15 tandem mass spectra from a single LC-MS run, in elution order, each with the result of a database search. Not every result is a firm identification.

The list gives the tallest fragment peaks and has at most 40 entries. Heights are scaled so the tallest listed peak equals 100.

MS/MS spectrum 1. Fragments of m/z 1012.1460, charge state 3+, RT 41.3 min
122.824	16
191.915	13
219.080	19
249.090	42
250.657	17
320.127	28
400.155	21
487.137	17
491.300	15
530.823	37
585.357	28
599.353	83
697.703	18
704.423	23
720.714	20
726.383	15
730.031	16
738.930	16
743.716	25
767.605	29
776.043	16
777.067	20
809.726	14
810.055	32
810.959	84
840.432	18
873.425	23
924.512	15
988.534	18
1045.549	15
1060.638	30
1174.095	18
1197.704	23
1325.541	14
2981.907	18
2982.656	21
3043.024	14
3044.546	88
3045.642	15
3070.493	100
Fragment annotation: 320.127 -> int ATM(ox), 400.155 -> y3, 530.823 -> b4++, 599.353 -> b5++, 704.423 -> b7++, 738.930 -> b8-H2O++, 810.959 -> b10-H3PO4++, 988.534 -> b13-H3PO4++, 1045.549 -> b14-H3PO4++, 1060.638 -> b4, 1197.704 -> b5
Likeliest peptide: (tmtpro)-DK(tmtpro)AHHPLSGS(ph)PEENSSTATM(ox)AY, probability 45%; alternatively (tmtpro)-DK(tmtpro)AHHPLS(ph)GSPEENSSTATM(ox)AY, probability 45%
These differ only in where the modification sits.

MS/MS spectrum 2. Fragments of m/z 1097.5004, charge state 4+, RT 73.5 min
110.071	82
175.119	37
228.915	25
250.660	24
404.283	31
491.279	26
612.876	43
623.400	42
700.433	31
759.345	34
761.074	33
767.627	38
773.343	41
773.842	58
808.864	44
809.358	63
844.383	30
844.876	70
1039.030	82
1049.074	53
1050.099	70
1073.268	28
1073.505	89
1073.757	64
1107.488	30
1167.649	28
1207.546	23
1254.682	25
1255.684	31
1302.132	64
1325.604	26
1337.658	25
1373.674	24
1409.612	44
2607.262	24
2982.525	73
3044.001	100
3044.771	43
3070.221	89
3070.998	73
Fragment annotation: 110.071 -> Imm-H, 175.119 -> y1, 623.400 -> y5, 1039.030 -> y19++, 1167.649 -> y10, 1254.682 -> y11, 1255.684 -> y11 13C, 1302.132 -> y25-NH3++, 1337.658 -> y26-NH3++
Likeliest peptide: (tmtpro)-SDY(ph)ATYSNSNHAAPSSNASPPEGFASHSLQTSDVVIHR with an M+1 precursor, probability 40%; alternatively (tmtpro)-SDYATY(ph)SNSNHAAPSSNASPPEGFASHSLQTSDVVIHR with an M+1 precursor, probability 10%
These differ only in where the modification sits.

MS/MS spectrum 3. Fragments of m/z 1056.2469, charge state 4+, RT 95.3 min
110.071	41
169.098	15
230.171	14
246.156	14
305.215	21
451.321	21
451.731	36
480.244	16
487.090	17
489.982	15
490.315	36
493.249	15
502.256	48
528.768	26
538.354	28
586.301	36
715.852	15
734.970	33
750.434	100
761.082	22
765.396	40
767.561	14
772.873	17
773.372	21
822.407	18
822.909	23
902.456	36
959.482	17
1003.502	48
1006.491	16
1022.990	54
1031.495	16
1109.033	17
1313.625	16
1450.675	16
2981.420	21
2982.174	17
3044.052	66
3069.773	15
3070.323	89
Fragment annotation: 110.071 -> Imm-H, 169.098 -> int PA, 305.215 -> whole tag, 451.321 -> y1, 451.731 -> b5++, 493.249 -> b6-H2O++, 502.256 -> b6++, 538.354 -> y2, 586.301 -> b8++, 715.852 -> b10++, 750.434 -> y4, 765.396 -> b4, 772.873 -> b11++, 773.372 -> b11++ 13C, 822.407 -> b12++, 822.909 -> b12++ 13C, 902.456 -> b5, 1003.502 -> b6, 1109.033 -> b18++, 1313.625 -> y9-H3PO4, 1450.675 -> y10-H3PO4
Likeliest peptide: (tmtpro)-TETEHTPAVC(cam)NVSSVQN(deam)GIMLVHT(ph)DSYDPDSK(tmtpro) with an M+1 precursor, probability 80%

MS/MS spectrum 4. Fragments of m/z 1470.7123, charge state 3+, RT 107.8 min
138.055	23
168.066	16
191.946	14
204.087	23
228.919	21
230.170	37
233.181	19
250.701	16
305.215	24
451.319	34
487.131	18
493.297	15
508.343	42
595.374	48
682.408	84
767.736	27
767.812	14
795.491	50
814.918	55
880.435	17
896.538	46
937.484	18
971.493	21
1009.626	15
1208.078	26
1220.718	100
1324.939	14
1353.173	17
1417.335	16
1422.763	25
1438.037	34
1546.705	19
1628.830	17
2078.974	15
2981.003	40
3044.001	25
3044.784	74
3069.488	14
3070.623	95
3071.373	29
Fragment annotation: 305.215 -> whole tag, 451.319 -> y1, 493.297 -> b2, 508.343 -> y2, 595.374 -> y3, 682.408 -> y4, 795.491 -> y5, 814.918 -> b9++, 896.538 -> y6, 1009.626 -> y7, 1220.718 -> y9, 1628.830 -> b9
Likeliest peptide: (tmtpro)-STSENK(tmtpro)EEDM(ox)LS(ph)GTEADAGC(cam)GLSDPNLTLSSGK(tmtpro) with an M+1 precursor, probability 55%; alternatively (tmtpro)-STSENK(tmtpro)EEDM(ox)LSGT(ph)EADAGC(cam)GLSDPNLTLSSGK(tmtpro) with an M+1 precursor, probability 25%; alternatively (tmtpro)-STSENK(tmtpro)EEDM(ox)LSGTEADAGC(cam)GLS(ph)DPNLTLSSGK(tmtpro) with an M+1 precursor, probability 5%
These differ only in where the modification sits.

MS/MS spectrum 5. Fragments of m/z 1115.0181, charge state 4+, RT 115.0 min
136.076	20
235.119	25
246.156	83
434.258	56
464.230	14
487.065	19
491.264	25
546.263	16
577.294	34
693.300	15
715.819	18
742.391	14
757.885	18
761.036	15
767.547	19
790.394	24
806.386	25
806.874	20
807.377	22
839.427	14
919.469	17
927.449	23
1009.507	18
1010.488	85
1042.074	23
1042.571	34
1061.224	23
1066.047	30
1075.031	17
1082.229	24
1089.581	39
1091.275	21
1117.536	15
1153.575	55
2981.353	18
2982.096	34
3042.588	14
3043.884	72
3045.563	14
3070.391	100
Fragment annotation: 136.076 -> Imm-Y, 246.156 -> y2, 434.258 -> b1, 464.230 -> b6++, 546.263 -> y5, 577.294 -> y10++, 693.300 -> y6, 742.391 -> y7-CH4SO, 790.394 -> b5, 806.386 -> y7, 919.469 -> y8, 927.449 -> b6, 1010.488 -> b7-H2O, 1089.581 -> y10-CH4SO, 1153.575 -> y10
Likeliest peptide: (tmtpro)-EPSGN(deam)HTPPQLSPSLSQST(ph)Y(ph)TTGGSLDVPHIIM(ox)QGDAR, probability 35%

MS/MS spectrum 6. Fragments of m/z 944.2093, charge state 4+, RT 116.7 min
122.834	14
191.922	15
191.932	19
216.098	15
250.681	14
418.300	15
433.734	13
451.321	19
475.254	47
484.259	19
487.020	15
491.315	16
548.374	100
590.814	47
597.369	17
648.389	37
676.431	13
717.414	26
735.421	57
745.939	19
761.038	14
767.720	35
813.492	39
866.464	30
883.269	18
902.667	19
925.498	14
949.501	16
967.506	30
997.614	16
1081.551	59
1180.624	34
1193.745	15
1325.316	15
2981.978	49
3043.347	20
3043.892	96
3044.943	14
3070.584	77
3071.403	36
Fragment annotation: 418.300 -> b1, 451.321 -> y1, 548.374 -> y2, 597.369 -> y8++, 648.389 -> b3, 676.431 -> y3, 745.939 -> y11-H3PO4++, 813.492 -> y4, 997.614 -> y6, 1193.745 -> y8
Likeliest peptide: (tmtpro)-LTETMTNVLEGDSMDQDVES(ph)PVAIHQPK(tmtpro) with an M+1 precursor, probability 35%; alternatively (tmtpro)-LTET(ph)MTNVLEGDSMDQDVESPVAIHQPK(tmtpro) with an M+1 precursor, probability 15%; alternatively (tmtpro)-LTET(ph)MTN(deam)VLEGDSMDQDVESPVAIHQPK(tmtpro), probability 15%; alternatively (tmtpro)-LTETMT(ph)NVLEGDSMDQDVESPVAIHQPK(tmtpro) with an M+1 precursor, probability 15%

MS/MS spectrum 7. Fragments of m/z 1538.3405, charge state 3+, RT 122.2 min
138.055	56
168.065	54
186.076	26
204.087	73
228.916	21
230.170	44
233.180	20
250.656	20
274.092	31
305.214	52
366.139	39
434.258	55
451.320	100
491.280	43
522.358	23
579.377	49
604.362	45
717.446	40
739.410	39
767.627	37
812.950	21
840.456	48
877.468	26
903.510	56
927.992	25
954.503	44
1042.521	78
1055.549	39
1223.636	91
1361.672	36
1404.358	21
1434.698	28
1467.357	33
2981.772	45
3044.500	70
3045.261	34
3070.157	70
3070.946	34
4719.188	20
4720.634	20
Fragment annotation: 305.214 -> whole tag, 434.258 -> b1, 451.320 -> y1, 491.280 -> b2, 522.358 -> y2, 579.377 -> y3, 604.362 -> b3, 717.446 -> b4, 739.410 -> y4, 812.950 -> b9++, 840.456 -> y5, 877.468 -> b10++, 903.510 -> b6, 927.992 -> b11++, 954.503 -> y6, 1042.521 -> b13-H3PO4++, 1055.549 -> y7, 1223.636 -> y9
Likeliest peptide: (tmtpro)-EGILADC(cam)EK(tmtpro)ETC(cam)S(ph)PVSEGEEFS(ph)S(ph)PATNTC(cam)GAK(tmtpro), probability 50%; alternatively (tmtpro)-EGILADC(cam)EK(tmtpro)ETC(cam)S(ph)PVS(ph)EGEEFSS(ph)PATNTC(cam)GAK(tmtpro), probability 40%; alternatively (tmtpro)-EGILADC(cam)EK(tmtpro)ETC(cam)S(ph)PVS(ph)EGEEFS(ph)SPATNTC(cam)GAK(tmtpro), probability 10%
These differ only in where the modification sits.

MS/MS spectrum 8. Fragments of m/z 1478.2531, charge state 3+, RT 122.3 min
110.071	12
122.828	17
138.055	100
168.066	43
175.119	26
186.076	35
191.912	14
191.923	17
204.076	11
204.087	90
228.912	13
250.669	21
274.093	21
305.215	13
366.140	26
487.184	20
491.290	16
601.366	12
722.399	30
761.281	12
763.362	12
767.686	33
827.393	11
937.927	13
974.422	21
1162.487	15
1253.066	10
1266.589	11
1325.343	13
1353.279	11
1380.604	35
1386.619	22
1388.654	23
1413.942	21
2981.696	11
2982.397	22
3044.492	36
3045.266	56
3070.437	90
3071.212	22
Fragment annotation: 110.071 -> Imm-H, 175.119 -> y1, 305.215 -> whole tag, 722.399 -> y6, 763.362 -> b11++, 827.393 -> b12++, 974.422 -> b6, 1162.487 -> b8, 1266.589 -> y12-H3PO4, 1388.654 -> b10
Likeliest peptide: (tmtpro)-SGYC(cam)SDMGILHQGYS(ph)LS(ph)TGSDADSDTEGGMS(ph)PEHAIR, probability 35%; alternatively (tmtpro)-SGYC(cam)SDMGILHQGY(ph)S(ph)LSTGSDADSDTEGGMS(ph)PEHAIR, probability 10%; alternatively (tmtpro)-SGYC(cam)SDMGILHQGY(ph)SLS(ph)TGSDADSDTEGGMS(ph)PEHAIR, probability 10%
These differ only in where the modification sits.

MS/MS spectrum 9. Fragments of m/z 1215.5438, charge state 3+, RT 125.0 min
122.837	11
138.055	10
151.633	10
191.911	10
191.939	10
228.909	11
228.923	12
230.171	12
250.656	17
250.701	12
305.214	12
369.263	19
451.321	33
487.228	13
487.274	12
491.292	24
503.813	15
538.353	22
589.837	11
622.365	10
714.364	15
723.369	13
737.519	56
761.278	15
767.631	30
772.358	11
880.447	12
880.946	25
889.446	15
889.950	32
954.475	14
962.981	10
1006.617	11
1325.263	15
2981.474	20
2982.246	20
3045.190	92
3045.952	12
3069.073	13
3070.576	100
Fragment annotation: 305.214 -> whole tag, 369.263 -> b1++, 451.321 -> y1, 503.813 -> b4++, 538.353 -> y2, 589.837 -> b6++, 737.519 -> b1, 880.447 -> b11-H2O++, 880.946 -> b11-H2O++ 13C, 889.446 -> b11++, 954.475 -> b12-NH3++, 962.981 -> b12++, 1006.617 -> b4
Likeliest peptide: (tmtpro)-K(tmtpro)PGDGDSFYSDFPPGGSTNS(ph)AS(ph)S(ph)SK(tmtpro), probability 15%; alternatively (tmtpro)-K(tmtpro)PGDGDSFYSDFPPGGS(ph)TNS(ph)ASS(ph)SK(tmtpro), probability 10%; alternatively (tmtpro)-K(tmtpro)PGDGDSFYSDFPPGGS(ph)TNSAS(ph)S(ph)SK(tmtpro), probability 10%; alternatively (tmtpro)-K(tmtpro)PGDGDSFYSDFPPGGST(ph)NS(ph)ASS(ph)SK(tmtpro), probability 5%
These differ only in where the modification sits.

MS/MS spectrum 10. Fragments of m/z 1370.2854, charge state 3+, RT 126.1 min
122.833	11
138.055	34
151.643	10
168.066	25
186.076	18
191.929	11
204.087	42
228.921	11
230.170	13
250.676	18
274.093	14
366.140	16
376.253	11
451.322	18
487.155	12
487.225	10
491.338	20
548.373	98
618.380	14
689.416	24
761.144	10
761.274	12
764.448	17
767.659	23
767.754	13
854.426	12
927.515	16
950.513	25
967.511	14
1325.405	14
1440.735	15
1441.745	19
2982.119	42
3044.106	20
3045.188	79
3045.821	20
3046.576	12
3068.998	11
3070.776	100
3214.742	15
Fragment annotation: 451.322 -> y1, 548.373 -> y2, 764.448 -> y4, 854.426 -> b5, 927.515 -> y5, 967.511 -> b6, 1440.735 -> y9, 1441.745 -> y9 13C
Likeliest peptide: (tmtpro)-SEGFELYNNSAQNGS(ph)PESPQM(ox)PWTEYSEPK(tmtpro) with an M+1 precursor, probability 15%; alternatively (tmtpro)-SEGFELYNNSAQNGSPES(ph)PQM(ox)PWTEYSEPK(tmtpro) with an M+1 precursor, probability 15%; alternatively (tmtpro)-SEGFELY(ph)NNSAQNGSPESPQM(ox)PWTEYSEPK(tmtpro) with an M+1 precursor, probability 10%; alternatively (tmtpro)-SEGFELYNNS(ph)AQN(deam)GSPESPQM(ox)PWTEYSEPK(tmtpro), probability 10%

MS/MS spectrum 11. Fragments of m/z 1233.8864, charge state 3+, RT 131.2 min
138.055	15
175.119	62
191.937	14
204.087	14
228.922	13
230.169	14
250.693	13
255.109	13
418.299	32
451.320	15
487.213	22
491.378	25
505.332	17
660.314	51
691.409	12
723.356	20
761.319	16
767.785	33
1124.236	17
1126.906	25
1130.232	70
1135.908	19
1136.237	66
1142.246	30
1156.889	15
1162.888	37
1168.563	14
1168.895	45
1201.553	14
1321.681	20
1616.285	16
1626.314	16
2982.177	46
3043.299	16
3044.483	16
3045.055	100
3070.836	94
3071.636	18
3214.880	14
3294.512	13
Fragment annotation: 175.119 -> y1, 418.299 -> b1, 505.332 -> b2, 660.314 -> y5, 691.409 -> b3
Likeliest peptide: (tmtpro)-LSWGT(ph)ENLDNVALSSS(ph)PIHSGRSS(ph)PC(cam)LDR, probability 15%; alternatively (tmtpro)-LSWGT(ph)ENLDNVALSSSPIHSGRS(ph)S(ph)PC(cam)LDR, probability 5%; alternatively (tmtpro)-LSWGT(ph)ENLDNVALSSSPIHS(ph)GRSS(ph)PC(cam)LDR, probability 5%; alternatively (tmtpro)-LSWGT(ph)ENLDNVALS(ph)SSPIHSGRSS(ph)PC(cam)LDR, probability 5%
These differ only in where the modification sits.

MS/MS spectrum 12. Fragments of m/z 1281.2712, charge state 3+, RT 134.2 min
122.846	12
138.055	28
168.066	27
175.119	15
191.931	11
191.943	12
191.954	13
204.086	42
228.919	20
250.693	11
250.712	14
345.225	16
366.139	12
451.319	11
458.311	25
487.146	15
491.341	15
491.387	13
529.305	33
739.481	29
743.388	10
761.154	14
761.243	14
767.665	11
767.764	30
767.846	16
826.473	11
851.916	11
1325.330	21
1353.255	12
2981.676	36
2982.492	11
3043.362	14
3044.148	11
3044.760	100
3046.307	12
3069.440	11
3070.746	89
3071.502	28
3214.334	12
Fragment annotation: 175.119 -> y1, 345.225 -> y3, 458.311 -> y4, 529.305 -> b2, 739.481 -> y7, 743.388 -> b11++, 826.473 -> b5
Likeliest peptide: (tmtpro)-SHPSLSTTNQQM(ox)S(ph)PIIQS(ph)VGSTSSS(ph)PALLGIR, probability 15%; alternatively (tmtpro)-SHPSLSTTNQQM(ox)S(ph)PIIQSVGS(ph)TSSS(ph)PALLGIR, probability 15%
These differ only in where the modification sits.

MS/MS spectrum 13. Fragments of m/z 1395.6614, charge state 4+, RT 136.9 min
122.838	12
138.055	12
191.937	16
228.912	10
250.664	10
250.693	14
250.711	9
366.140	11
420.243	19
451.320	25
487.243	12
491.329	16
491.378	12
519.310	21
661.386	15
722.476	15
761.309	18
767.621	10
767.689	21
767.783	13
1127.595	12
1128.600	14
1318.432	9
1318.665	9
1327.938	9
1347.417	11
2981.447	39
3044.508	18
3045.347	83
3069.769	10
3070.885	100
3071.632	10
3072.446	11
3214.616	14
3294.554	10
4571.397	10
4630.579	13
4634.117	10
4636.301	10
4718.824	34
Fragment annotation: none
Likeliest peptide: no confident match

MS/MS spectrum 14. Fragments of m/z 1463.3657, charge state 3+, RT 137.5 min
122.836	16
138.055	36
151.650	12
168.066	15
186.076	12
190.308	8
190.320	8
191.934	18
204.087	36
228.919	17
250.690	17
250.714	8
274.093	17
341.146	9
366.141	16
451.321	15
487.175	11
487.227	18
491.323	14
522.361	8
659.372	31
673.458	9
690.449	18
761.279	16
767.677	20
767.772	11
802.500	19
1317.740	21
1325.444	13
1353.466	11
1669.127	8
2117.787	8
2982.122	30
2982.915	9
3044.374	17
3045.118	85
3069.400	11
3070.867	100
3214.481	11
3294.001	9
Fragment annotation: none
Likeliest peptide: not identified

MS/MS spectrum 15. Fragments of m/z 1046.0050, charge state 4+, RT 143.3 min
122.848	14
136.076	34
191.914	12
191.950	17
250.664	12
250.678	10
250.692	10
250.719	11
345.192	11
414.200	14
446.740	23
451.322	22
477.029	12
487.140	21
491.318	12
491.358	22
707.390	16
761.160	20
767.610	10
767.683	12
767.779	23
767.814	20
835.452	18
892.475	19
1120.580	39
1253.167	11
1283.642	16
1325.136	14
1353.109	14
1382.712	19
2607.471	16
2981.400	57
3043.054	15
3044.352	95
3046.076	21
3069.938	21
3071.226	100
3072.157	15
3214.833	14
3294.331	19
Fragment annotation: 136.076 -> Imm-Y, 414.200 -> int QGLD, 451.322 -> y1, 707.390 -> b4, 835.452 -> b5, 892.475 -> b6, 1120.580 -> b8, 1283.642 -> b9, 1382.712 -> b10, 3044.352 -> y21-NH3
Likeliest peptide: (tmtpro)-TEATQGLDYVPS(ph)AGTIS(ph)PTS(ph)SLEEDK(tmtpro)GFK(tmtpro), probability 10%; alternatively (tmtpro)-TEATQGLDYVPSAGTIS(ph)PTS(ph)S(ph)LEEDK(tmtpro)GFK(tmtpro), probability 10%; alternatively (tmtpro)-TEATQGLDYVPS(ph)AGTIS(ph)PTSS(ph)LEEDK(tmtpro)GFK(tmtpro), probability 10%; alternatively (tmtpro)-TEATQGLDYVPSAGT(ph)IS(ph)PTS(ph)SLEEDK(tmtpro)GFK(tmtpro), probability 5%
These differ only in where the modification sits.

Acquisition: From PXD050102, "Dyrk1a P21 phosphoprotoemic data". Taxon: Mus musculus. Sample details: material: whole brain; time: postnatal day 21; extract: phosphopeptide immunoaffinity enrichment. Peptides were generated by digestion with trypsin. Data were collected with HCD fragmentation on Orbitrap Fusion.